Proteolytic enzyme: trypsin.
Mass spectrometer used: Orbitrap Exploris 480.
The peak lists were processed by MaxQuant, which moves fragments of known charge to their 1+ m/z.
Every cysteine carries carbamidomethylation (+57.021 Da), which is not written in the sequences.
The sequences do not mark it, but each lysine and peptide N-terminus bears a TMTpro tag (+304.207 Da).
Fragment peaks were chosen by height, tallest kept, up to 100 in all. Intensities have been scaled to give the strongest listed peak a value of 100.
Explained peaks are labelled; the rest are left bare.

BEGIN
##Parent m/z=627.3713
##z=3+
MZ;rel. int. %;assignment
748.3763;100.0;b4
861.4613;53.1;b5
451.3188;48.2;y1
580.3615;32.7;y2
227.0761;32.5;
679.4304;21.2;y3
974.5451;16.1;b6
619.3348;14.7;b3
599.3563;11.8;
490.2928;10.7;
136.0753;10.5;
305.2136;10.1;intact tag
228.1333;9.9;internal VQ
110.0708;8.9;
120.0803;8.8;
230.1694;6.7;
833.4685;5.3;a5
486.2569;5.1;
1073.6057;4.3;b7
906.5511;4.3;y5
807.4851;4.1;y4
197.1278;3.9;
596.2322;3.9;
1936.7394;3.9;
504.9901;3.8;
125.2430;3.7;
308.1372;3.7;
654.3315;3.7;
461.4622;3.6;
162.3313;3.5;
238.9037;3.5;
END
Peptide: EGQELIVQVEK (confidence 99%)
Explained intensity: 71%
Backbone bonds with an ion: 8 of 10
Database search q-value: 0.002
Neutral mass: 1879.092 Da